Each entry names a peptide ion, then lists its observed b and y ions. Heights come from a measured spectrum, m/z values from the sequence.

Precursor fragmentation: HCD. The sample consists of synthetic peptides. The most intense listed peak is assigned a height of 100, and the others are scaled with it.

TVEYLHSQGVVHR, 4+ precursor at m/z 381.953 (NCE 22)
#1 m/z = 1015.484 | intensity = 3 | ion = b9
#2 m/z = 782.427 | intensity = 20 | ion = y7
#3 m/z = 695.395 | intensity = 7 | ion = y6
#4 m/z = 662.841 | intensity = 32 | ion = y11++
#5 m/z = 598.320 | intensity = 51 | ion = y10++
#6 m/z = 567.336 | intensity = 28 | ion = y5
#7 m/z = 516.789 | intensity = 41 | ion = y9++
#8 m/z = 510.315 | intensity = 8 | ion = y4
#9 m/z = 475.253 | intensity = 18 | ion = y12+++
#10 m/z = 460.246 | intensity = 51 | ion = y8++
#11 m/z = 442.230 | intensity = 22 | ion = y11+++
#12 m/z = 411.246 | intensity = 100 | ion = y3
#13 m/z = 399.216 | intensity = 13 | ion = y10+++
#14 m/z = 391.717 | intensity = 16 | ion = y7++
#15 m/z = 344.861 | intensity = 6 | ion = y9+++
#16 m/z = 312.178 | intensity = 56 | ion = y2
#17 m/z = 307.167 | intensity = 16 | ion = y8+++
#18 m/z = 284.172 | intensity = 11 | ion = y5++
#19 m/z = 206.127 | intensity = 27 | ion = y3++
#20 m/z = 201.123 | intensity = 85 | ion = b2
#21 m/z = 175.119 | intensity = 19 | ion = y1
#22 m/z = 156.593 | intensity = 6 | ion = y2++

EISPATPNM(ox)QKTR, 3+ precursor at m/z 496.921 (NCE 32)
#1 m/z = 1062.536 | intensity = 4 | ion = y9
#2 m/z = 991.499 | intensity = 6 | ion = y8
#3 m/z = 890.451 | intensity = 36 | ion = y7
#4 m/z = 793.398 | intensity = 4 | ion = y6
#5 m/z = 680.356 | intensity = 1 | ion = y12++
#6 m/z = 679.356 | intensity = 4 | ion = y5
#7 m/z = 623.814 | intensity = 22 | ion = y11++
#8 m/z = 607.298 | intensity = 1 | ion = b11++
#9 m/z = 580.298 | intensity = 42 | ion = y10++
#10 m/z = 531.772 | intensity = 26 | ion = y9++
#11 m/z = 496.253 | intensity = 58 | ion = y8++
#12 m/z = 445.729 | intensity = 100 | ion = y7++
#13 m/z = 404.262 | intensity = 5 | ion = y3
#14 m/z = 397.203 | intensity = 8 | ion = y6++
#15 m/z = 340.181 | intensity = 2 | ion = y5++
#16 m/z = 330.166 | intensity = 3 | ion = b3
#17 m/z = 276.167 | intensity = 8 | ion = y2
#18 m/z = 266.664 | intensity = 1 | ion = y4++
#19 m/z = 243.134 | intensity = 16 | ion = b2
#20 m/z = 175.119 | intensity = 6 | ion = y1

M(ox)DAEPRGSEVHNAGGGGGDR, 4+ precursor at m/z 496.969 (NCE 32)
#1 m/z = 1088.468 | intensity = 3 | ion = b10
#2 m/z = 760.333 | intensity = 31 | ion = y9
#3 m/z = 646.290 | intensity = 37 | ion = y8
#4 m/z = 613.277 | intensity = 22 | ion = y19+++
#5 m/z = 613.267 | intensity = 22 | ion = b11++
#6 m/z = 575.253 | intensity = 100 | ion = y7
#7 m/z = 574.935 | intensity = 24 | ion = y18+++
#8 m/z = 551.256 | intensity = 13 | ion = y17+++
#9 m/z = 544.737 | intensity = 5 | ion = b10++
#10 m/z = 518.232 | intensity = 24 | ion = y6
#11 m/z = 508.242 | intensity = 63 | ion = y16+++
#12 m/z = 498.734 | intensity = 9 | ion = y11++
#13 m/z = 461.210 | intensity = 11 | ion = y5
#14 m/z = 449.200 | intensity = 10 | ion = y10++
#15 m/z = 447.195 | intensity = 4 | ion = b12+++
#16 m/z = 404.189 | intensity = 11 | ion = y4
#17 m/z = 347.167 | intensity = 8 | ion = y3
#18 m/z = 334.107 | intensity = 6 | ion = b3
#19 m/z = 290.146 | intensity = 3 | ion = y2
#20 m/z = 263.070 | intensity = 10 | ion = b2
#21 m/z = 259.620 | intensity = 2 | ion = y6++
#22 m/z = 231.109 | intensity = 4 | ion = y5++
#23 m/z = 202.598 | intensity = 3 | ion = y4++
#24 m/z = 175.119 | intensity = 12 | ion = y1

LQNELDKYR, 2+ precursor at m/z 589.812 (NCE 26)
#1 m/z = 937.474 | intensity = 100 | ion = y7
#2 m/z = 823.431 | intensity = 13 | ion = y6
#3 m/z = 713.346 | intensity = 7 | ion = b6
#4 m/z = 694.388 | intensity = 20 | ion = y5
#5 m/z = 581.304 | intensity = 37 | ion = y4
#6 m/z = 533.270 | intensity = 32 | ion = y8++
#7 m/z = 485.235 | intensity = 8 | ion = b4
#8 m/z = 469.241 | intensity = 28 | ion = y7++
#9 m/z = 466.277 | intensity = 18 | ion = y3
#10 m/z = 356.193 | intensity = 3 | ion = b3
#11 m/z = 338.182 | intensity = 8 | ion = y2
#12 m/z = 242.150 | intensity = 39 | ion = b2
#13 m/z = 175.119 | intensity = 7 | ion = y1

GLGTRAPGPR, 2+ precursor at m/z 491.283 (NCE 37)
#1 m/z = 710.394 | intensity = 53 | ion = b8
#2 m/z = 556.320 | intensity = 22 | ion = b6
#3 m/z = 497.283 | intensity = 64 | ion = y5
#4 m/z = 485.283 | intensity = 30 | ion = b5
#5 m/z = 426.246 | intensity = 82 | ion = y4
#6 m/z = 406.230 | intensity = 14 | ion = y8++
#7 m/z = 272.172 | intensity = 19 | ion = y2
#8 m/z = 228.134 | intensity = 13 | ion = b3
#9 m/z = 175.119 | intensity = 100 | ion = y1
#10 m/z = 171.113 | intensity = 52 | ion = b2

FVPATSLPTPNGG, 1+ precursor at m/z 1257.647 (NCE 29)
#1 m/z = 1011.511 | intensity = 30 | ion = y11
#2 m/z = 914.498 | intensity = 8 | ion = b9
#3 m/z = 843.421 | intensity = 3 | ion = y9
#4 m/z = 716.398 | intensity = 14 | ion = b7
#5 m/z = 655.341 | intensity = 16 | ion = y7
#6 m/z = 603.314 | intensity = 3 | ion = b6
#7 m/z = 542.257 | intensity = 100 | ion = y6
#8 m/z = 516.282 | intensity = 4 | ion = b5
#9 m/z = 445.204 | intensity = 5 | ion = y5
#10 m/z = 344.197 | intensity = 4 | ion = b3
#11 m/z = 344.156 | intensity = 80 | ion = y4
#12 m/z = 247.104 | intensity = 2 | ion = y3

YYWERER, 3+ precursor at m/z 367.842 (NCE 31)
#1 m/z = 775.385 | intensity = 2 | ion = y5
#2 m/z = 589.305 | intensity = 4 | ion = y4
#3 m/z = 469.728 | intensity = 100 | ion = y6++
#4 m/z = 460.263 | intensity = 2 | ion = y3
#5 m/z = 388.196 | intensity = 77 | ion = y5++
#6 m/z = 327.134 | intensity = 1 | ion = b2
#7 m/z = 304.162 | intensity = 7 | ion = y2
#8 m/z = 295.156 | intensity = 12 | ion = y4++
#9 m/z = 230.635 | intensity = 17 | ion = y3++
#10 m/z = 175.119 | intensity = 22 | ion = y1

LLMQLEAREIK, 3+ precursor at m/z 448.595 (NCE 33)
#1 m/z = 1117.603 | intensity = 3 | ion = y9
#2 m/z = 1084.582 | intensity = 3 | ion = b9
#3 m/z = 986.563 | intensity = 28 | ion = y8
#4 m/z = 858.504 | intensity = 95 | ion = y7
#5 m/z = 745.420 | intensity = 56 | ion = y6
#6 m/z = 728.401 | intensity = 8 | ion = b6
#7 m/z = 616.378 | intensity = 53 | ion = y5
#8 m/z = 615.847 | intensity = 33 | ion = y10++
#9 m/z = 559.305 | intensity = 100 | ion = y9++
#10 m/z = 545.341 | intensity = 8 | ion = y4
#11 m/z = 542.795 | intensity = 7 | ion = b9++
#12 m/z = 493.785 | intensity = 36 | ion = y8++
#13 m/z = 486.274 | intensity = 8 | ion = b4
#14 m/z = 429.756 | intensity = 16 | ion = y7++
#15 m/z = 389.239 | intensity = 2 | ion = y3
#16 m/z = 358.216 | intensity = 1 | ion = b3
#17 m/z = 308.692 | intensity = 8 | ion = y5++
#18 m/z = 260.197 | intensity = 36 | ion = y2
#19 m/z = 227.175 | intensity = 43 | ion = b2
#20 m/z = 147.113 | intensity = 42 | ion = y1

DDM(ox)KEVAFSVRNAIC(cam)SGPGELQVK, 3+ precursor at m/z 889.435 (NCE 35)
#1 m/z = 1187.609 | intensity = 8 | ion = y11
#2 m/z = 1145.105 | intensity = 18 | ion = y21++
#3 m/z = 1090.491 | intensity = 14 | ion = b20++
#4 m/z = 1081.057 | intensity = 69 | ion = y20++
#5 m/z = 1074.525 | intensity = 35 | ion = y10
#6 m/z = 1016.536 | intensity = 65 | ion = y19++
#7 m/z = 967.002 | intensity = 78 | ion = y18++
#8 m/z = 948.933 | intensity = 15 | ion = b17++
#9 m/z = 931.483 | intensity = 35 | ion = y17++
#10 m/z = 920.422 | intensity = 9 | ion = b16++
#11 m/z = 914.494 | intensity = 21 | ion = y9
#12 m/z = 857.949 | intensity = 31 | ion = y16++
#13 m/z = 827.462 | intensity = 27 | ion = y8
#14 m/z = 814.433 | intensity = 10 | ion = y15++
#15 m/z = 770.441 | intensity = 30 | ion = y7
#16 m/z = 764.899 | intensity = 17 | ion = y14++
#17 m/z = 740.348 | intensity = 19 | ion = b13++
#18 m/z = 734.303 | intensity = 21 | ion = b6
#19 m/z = 635.234 | intensity = 39 | ion = b5
#20 m/z = 506.192 | intensity = 13 | ion = b4
#21 m/z = 487.324 | intensity = 48 | ion = y4
#22 m/z = 378.097 | intensity = 66 | ion = b3
#23 m/z = 374.240 | intensity = 35 | ion = y3
#24 m/z = 246.181 | intensity = 89 | ion = y2
#25 m/z = 244.166 | intensity = 6 | ion = y4++
#26 m/z = 231.061 | intensity = 40 | ion = b2
#27 m/z = 147.113 | intensity = 100 | ion = y1

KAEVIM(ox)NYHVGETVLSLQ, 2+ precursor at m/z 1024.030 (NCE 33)
#1 m/z = 1387.667 | intensity = 4 | ion = b12
#2 m/z = 1201.603 | intensity = 14 | ion = b10
#3 m/z = 1102.535 | intensity = 16 | ion = b9
#4 m/z = 1082.584 | intensity = 6 | ion = y10
#5 m/z = 965.476 | intensity = 15 | ion = b8
#6 m/z = 950.995 | intensity = 4 | ion = b17++
#7 m/z = 894.453 | intensity = 24 | ion = b16++
#8 m/z = 850.937 | intensity = 25 | ion = b15++
#9 m/z = 802.413 | intensity = 5 | ion = b7
#10 m/z = 794.395 | intensity = 46 | ion = b14++
#11 m/z = 744.861 | intensity = 80 | ion = b13++
#12 m/z = 694.337 | intensity = 60 | ion = b12++
#13 m/z = 688.370 | intensity = 4 | ion = b6
#14 m/z = 680.349 | intensity = 11 | ion = y12++
#15 m/z = 629.816 | intensity = 15 | ion = b11++
#16 m/z = 601.305 | intensity = 28 | ion = b10++
#17 m/z = 551.771 | intensity = 33 | ion = b9++
#18 m/z = 541.334 | intensity = 19 | ion = b5
#19 m/z = 460.277 | intensity = 9 | ion = y4
#20 m/z = 428.250 | intensity = 25 | ion = b4
#21 m/z = 347.193 | intensity = 11 | ion = y3
#22 m/z = 329.182 | intensity = 18 | ion = b3
#23 m/z = 260.160 | intensity = 57 | ion = y2
#24 m/z = 200.139 | intensity = 11 | ion = b2
#25 m/z = 147.076 | intensity = 100 | ion = y1